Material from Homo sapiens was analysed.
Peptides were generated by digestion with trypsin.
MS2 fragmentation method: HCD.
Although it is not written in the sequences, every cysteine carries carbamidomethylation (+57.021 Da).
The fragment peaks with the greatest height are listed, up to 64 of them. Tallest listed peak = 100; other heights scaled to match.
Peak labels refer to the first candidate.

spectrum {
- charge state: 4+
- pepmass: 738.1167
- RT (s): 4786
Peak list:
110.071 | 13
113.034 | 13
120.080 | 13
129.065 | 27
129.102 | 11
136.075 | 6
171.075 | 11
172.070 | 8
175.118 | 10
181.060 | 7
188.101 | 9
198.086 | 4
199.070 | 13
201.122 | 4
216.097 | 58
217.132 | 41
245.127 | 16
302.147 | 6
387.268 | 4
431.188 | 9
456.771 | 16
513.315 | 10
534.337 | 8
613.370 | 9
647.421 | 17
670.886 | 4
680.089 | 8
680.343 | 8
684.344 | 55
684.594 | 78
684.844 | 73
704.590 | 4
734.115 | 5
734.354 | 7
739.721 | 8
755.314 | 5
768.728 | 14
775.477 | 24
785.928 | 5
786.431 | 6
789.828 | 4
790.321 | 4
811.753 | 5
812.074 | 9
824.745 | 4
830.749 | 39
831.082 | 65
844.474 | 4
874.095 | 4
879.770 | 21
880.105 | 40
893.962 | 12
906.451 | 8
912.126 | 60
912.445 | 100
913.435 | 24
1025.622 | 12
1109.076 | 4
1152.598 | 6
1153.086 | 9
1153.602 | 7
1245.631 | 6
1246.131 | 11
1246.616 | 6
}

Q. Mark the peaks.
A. 110.071 -> immonium H; 120.080 -> immonium F; 175.118 -> y1; 188.101 -> a2; 198.086 -> b2-H2O; 199.070 -> b2-NH3; 216.097 -> b2; 302.147 -> internal PFG; 387.268 -> y3; 431.188 -> internal PFGE; 456.771 -> y7²⁺; 513.315 -> y8²⁺; 534.337 -> y4; 613.370 -> y10²⁺; 647.421 -> y5; 670.886 -> y11²⁺; 684.344 -> y25⁴⁺; 684.594 -> y25⁴⁺ iso1; 684.844 -> y25⁴⁺ iso2; 739.721 -> y20³⁺; 768.728 -> y21³⁺; 775.477 -> y6; 785.928 -> y13²⁺; 786.431 -> y13²⁺ iso1; 790.321 -> b8; 811.753 -> y22³⁺; 830.749 -> y23³⁺; 831.082 -> y23³⁺ iso1; 879.770 -> y24³⁺; 880.105 -> y24³⁺ iso1; 893.962 -> y15²⁺; 912.126 -> y25³⁺; 1025.622 -> y8; 1109.076 -> y20²⁺; 1152.598 -> y21²⁺; 1245.631 -> y23²⁺; 1246.131 -> y23²⁺ iso1

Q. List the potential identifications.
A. TNPFGESGGSTKSETEDSILHQLFIVR
Est. probability: 99%
Runners-up: n/a